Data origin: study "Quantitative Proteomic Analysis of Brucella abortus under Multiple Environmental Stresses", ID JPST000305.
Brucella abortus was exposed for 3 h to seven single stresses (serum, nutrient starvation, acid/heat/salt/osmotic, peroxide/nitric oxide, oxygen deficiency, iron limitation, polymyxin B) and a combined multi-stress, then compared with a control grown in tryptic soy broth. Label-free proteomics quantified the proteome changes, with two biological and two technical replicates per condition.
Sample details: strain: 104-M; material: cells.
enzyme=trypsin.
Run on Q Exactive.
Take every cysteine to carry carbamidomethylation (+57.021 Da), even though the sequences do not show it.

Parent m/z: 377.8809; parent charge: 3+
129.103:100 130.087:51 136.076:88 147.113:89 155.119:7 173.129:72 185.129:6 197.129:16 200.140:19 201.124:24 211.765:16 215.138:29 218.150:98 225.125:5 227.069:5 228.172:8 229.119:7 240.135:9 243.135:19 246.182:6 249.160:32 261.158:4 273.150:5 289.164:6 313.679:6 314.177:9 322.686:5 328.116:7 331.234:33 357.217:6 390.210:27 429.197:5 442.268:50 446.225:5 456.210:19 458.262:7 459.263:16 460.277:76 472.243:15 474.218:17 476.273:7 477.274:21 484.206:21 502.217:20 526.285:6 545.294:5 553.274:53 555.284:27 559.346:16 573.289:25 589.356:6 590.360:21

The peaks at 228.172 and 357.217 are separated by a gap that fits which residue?
Observed difference: 129.045. Matching residue: glutamate (E). Residue mass: 129.043.

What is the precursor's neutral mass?
Result 1130.621 Da; calc: (m/z − 1.00728) × 3.

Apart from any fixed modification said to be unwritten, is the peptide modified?
No, none to report.

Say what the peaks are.
y1-H2O+ = 129.10 | y1-NH3+ = 130.09 | y1+ = 147.11 | internal IA = 185.13 | y2-H2O+ = 200.14 | y2-NH3+ = 201.12 | internal EI-CO = 215.14 | y2+ = 218.15 | internal EI-H2O = 225.13 | b2+ = 228.17 | internal VE = 229.12 | internal EI = 243.14 | y3+ = 331.23 | b3+ = 357.22 | y4-H2O+ = 442.27 | y4+ = 460.28 | b4+ = 472.24 | internal KEDT = 474.22 | a5+ = 545.29 | b5-H2O+ = 555.28 | y5+ = 559.35 | b5+ = 573.29

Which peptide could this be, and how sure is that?
VKEDTVEIAK (99%)